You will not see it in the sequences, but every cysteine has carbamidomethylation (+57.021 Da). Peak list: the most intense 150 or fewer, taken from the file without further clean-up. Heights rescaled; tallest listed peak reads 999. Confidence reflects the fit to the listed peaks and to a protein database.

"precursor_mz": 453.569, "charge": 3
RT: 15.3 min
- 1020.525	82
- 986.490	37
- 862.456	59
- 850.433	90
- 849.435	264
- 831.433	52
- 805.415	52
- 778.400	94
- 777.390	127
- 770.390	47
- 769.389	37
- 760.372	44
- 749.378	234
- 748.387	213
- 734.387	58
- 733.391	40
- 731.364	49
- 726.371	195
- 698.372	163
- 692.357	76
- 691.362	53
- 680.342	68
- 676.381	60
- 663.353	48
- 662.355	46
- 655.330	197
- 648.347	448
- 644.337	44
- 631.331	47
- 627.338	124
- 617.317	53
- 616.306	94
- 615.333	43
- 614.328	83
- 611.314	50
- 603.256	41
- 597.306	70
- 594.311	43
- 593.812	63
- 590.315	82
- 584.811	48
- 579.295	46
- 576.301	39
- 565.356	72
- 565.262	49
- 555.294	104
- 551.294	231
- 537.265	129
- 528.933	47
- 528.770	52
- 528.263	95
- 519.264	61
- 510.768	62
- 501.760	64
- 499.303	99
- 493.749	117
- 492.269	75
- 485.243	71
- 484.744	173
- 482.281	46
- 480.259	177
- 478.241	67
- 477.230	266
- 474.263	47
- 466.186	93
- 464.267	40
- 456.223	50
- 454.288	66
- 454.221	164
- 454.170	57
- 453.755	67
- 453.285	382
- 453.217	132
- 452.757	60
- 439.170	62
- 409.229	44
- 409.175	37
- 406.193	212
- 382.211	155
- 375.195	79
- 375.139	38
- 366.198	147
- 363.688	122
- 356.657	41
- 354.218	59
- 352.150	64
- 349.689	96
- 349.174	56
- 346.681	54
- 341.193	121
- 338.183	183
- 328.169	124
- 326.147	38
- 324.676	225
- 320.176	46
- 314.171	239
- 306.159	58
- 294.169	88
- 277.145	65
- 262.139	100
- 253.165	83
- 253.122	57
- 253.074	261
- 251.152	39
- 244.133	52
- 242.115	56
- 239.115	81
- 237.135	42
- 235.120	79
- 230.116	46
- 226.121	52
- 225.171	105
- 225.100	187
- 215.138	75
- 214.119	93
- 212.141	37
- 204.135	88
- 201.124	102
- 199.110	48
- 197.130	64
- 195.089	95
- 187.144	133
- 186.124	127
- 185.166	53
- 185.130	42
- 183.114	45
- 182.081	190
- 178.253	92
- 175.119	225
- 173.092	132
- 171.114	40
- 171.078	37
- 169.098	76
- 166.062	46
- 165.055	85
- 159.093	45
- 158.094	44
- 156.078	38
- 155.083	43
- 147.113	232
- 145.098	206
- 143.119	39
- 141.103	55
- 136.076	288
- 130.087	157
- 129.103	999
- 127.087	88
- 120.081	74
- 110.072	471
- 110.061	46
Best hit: ATLSHTGTLAGSDK
Reliability: confident, 99%
Modified residues: none; Formula: C56H95N17O22; Theoretical neutral mass: 1357.6838 Da; Explained intensity: 32%; Cleavages seen: 13 of 13; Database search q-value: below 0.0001; Neutral mass: 1357.685 Da; Order not fixed by the main ion series: none
Marked peaks:
110.072  Imm-H
129.103  y1-H2O
130.087  y1-NH3
145.098  a2
147.113  y1
155.083  b2-H2O
173.092  b2
195.089  y4-NH3++
230.116  y5-H2O++
244.133  y2-H2O
262.139  y2
306.159  b6++
326.147  SHT internal
338.183  LSH internal
349.174  y3
406.193  y4
477.230  y5
484.744  y10-H2O++
485.243  y10-H2O++ 13C
493.749  y10++
528.263  y11-H2O++
537.265  y11++
590.315  y6
593.812  y12++
594.311  y12++ 13C
611.314  b6
644.337  y13++
691.362  y7
731.364  y8-NH3
748.387  y8
769.389  b8
849.435  y9
850.433  y9 13C
986.490  y10

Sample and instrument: Source organism: Moorella thermoacetica ATCC 39073. Enzyme used for proteolysis: trypsin. MS/MS on Orbitrap Fusion Lumos, fragmentation by HCD.